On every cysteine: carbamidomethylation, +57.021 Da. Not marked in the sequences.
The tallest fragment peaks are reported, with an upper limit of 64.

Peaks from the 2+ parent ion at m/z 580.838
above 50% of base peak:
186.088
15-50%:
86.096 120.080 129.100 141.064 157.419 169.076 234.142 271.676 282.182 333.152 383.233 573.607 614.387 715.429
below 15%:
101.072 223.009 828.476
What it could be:
* ANFITPAIVSK	99%
Mods: none | Elemental formula: C54H89N13O15 | Calculated monoisotopic mass: 1159.6601 Da | Share of listed intensity explained: 70% | Backbone bonds with an ion: 6 of 10 | Observed mass: 1159.661 Da | Residues the ladder does not order: A1-N2, P6-I8, S10-K11
Assigned peaks: 234.142 (y2) | 614.387 (y6) | 715.429 (y7) | 186.088 (b2) | 333.152 (b3) | 828.476 (b8) | 129.100 (y1-H2O) | 282.182 (int PAI) | 86.096 (imm L/I) | 120.080 (imm F)

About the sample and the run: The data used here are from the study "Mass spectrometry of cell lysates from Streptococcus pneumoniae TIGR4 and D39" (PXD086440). The study covers Streptococcus pneumoniae TIGR4 and Streptococcus pneumoniae D39. The sample: strain: D39; genotype: wild type; material: cell lysate; extract: size-exclusion fractions 4-5, >10 kDa, SDS-PAGE band. For digestion, trypsin was used. Run on Q Exactive HF.